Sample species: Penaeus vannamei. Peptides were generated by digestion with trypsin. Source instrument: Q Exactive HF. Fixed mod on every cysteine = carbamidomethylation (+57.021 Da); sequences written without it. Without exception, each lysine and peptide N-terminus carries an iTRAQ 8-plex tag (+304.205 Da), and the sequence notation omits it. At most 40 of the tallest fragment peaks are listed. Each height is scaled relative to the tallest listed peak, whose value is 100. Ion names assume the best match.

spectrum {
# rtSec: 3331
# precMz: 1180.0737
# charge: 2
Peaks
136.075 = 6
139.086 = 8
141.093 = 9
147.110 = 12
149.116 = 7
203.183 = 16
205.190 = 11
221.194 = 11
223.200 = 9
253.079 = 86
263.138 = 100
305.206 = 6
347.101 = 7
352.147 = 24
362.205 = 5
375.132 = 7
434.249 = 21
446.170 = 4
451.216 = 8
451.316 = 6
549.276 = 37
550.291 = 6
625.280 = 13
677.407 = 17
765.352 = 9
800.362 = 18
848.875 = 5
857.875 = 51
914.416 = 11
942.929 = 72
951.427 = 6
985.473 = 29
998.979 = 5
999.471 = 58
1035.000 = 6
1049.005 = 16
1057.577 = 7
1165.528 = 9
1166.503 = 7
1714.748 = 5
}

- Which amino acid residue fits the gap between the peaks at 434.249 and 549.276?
  Gap of 115.027 observed, consistent with residue mass 115.027 for aspartate (D).

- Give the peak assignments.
  263.138,y2
362.205,y3
434.249,b1
549.276,b2
765.352,b4
951.427,b5
1165.528,b7
800.362,b10++
1714.748,b11
857.875,b11++
914.416,b12++
942.929,b13++
999.471,b14++
1049.005,b15++
848.875,b11-H2O++
136.075,imm Y

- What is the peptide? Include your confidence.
  EDSEWVDRYDDIGLVPF
How sure: 0.99
Alternatives: n/a

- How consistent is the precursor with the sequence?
  That is an error of +0.2 ppm, since the calculated m/z is 1180.0734.